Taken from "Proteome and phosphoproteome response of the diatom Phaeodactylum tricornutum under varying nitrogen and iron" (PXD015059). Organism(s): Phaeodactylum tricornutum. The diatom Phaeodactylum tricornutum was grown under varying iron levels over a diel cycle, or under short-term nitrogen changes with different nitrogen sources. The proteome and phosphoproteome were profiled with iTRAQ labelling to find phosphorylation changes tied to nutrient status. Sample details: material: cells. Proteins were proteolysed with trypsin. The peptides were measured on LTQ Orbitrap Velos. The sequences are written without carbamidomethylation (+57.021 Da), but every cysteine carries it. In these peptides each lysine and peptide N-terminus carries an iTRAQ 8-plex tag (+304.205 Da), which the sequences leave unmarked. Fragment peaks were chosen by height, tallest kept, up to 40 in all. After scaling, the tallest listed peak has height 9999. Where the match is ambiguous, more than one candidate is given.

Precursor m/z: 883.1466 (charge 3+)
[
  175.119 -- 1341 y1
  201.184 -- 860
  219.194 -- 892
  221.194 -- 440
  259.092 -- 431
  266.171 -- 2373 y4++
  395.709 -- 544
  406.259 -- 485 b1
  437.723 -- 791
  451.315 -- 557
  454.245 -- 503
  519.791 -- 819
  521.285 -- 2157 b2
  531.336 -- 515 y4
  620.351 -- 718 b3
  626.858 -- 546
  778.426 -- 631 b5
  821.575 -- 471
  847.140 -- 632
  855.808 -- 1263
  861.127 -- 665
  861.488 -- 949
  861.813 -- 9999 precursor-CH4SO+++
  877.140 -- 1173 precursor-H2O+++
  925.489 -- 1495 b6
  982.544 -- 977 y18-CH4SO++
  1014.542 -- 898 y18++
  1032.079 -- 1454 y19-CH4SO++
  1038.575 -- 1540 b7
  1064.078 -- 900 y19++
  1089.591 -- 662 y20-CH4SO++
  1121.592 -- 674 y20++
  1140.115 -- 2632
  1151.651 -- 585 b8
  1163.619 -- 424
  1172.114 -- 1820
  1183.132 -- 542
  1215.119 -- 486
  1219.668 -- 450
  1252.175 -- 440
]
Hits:
1. TDVGTFLLTSTILTM[Oxidation]SDTVRR: 90%
Calculated monoisotopic mass: 2646.4205 Da | Precursor error: -1.0 ppm | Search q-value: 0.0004 | From protein: Cation efflux protein cytoplasmic domain-containing protein (PTTT1_LOCUS55249, A0A8J9U0V6) | Residues the ladder does not order: G4-T5, T9-D17, T18-R20